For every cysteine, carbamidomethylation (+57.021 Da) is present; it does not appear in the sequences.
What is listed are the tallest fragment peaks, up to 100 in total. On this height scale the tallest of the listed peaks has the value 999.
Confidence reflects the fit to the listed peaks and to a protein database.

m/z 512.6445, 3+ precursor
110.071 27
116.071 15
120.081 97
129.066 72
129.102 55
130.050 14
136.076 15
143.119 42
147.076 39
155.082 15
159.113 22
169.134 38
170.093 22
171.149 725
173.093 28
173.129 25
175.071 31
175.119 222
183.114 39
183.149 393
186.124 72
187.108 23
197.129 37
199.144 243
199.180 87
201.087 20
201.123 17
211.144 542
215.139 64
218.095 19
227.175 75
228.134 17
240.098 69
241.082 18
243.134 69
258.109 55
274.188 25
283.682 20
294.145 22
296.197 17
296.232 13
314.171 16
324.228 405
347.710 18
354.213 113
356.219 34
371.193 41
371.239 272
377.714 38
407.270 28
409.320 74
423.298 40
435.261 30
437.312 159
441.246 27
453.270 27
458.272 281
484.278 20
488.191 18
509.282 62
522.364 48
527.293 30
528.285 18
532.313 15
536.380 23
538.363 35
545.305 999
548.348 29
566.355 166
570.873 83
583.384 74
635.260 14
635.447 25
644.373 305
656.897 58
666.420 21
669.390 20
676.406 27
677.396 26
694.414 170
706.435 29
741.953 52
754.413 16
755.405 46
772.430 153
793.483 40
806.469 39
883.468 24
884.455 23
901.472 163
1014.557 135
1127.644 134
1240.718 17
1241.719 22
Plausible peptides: {"VVPLLLEQVSSPVR": "99%"}
Mods: none
Molecular formula: C70H122N18O20
Theoretical neutral mass: 1534.9083 Da
Share of listed intensity explained: 82%
Cleavages seen: 12 of 13
Precursor neutral mass: 1534.912 Da
Residues whose order the peaks leave open: none
Peak labels: int(SS-CO) 147.08, int(VS-CO) 159.11, int(VP-CO) 169.13, a2+ 171.15, int(SS) 175.07, y1+ 175.12, int(PL-CO) 183.15, y3++ 186.12, int(VS) 187.11, int(VP) 197.13, b2+ 199.14, int(LL-CO) 199.18, int(PL) 211.14, int(LE-CO) 215.14, int(LL) 227.18, int(QV) 228.13, int(EQ-H2O) 240.10, int(LE) 243.13, int(EQ) 258.11, y2+ 274.19, b3+ 296.20, int(PLL) 324.23, y3-NH3+ 354.21, int(LLE) 356.22, int(LEQ) 371.19, y3+ 371.24, y7-H2O++ 377.71, int(VPLL) 423.30, int(PLLL) 437.31, y4-NH3+ 441.25, y4+ 458.27, int(LLEQ) 484.28, b5+ 522.36, y5-H2O+ 527.29, y5+ 545.31, int(PLLLE) 566.36, b6+ 635.45, y6+ 644.37, y12++ 669.39, int(PLLLEQ) 694.41, y7-H2O+ 754.41, y7-NH3+ 755.41, y7+ 772.43, y8-H2O+ 883.47, y8-NH3+ 884.46, y8+ 901.47, y9+ 1014.56, y10+ 1127.64, y11+ 1240.72, y11+ isotope 1241.72

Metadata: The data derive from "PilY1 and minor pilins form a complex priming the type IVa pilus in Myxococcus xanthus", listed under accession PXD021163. Sample species: Myxococcus xanthus DK 1622. Conditions of this sample: strain: DK1622 derivative. The sample was digested using trypsin. These spectra were measured on Q Exactive.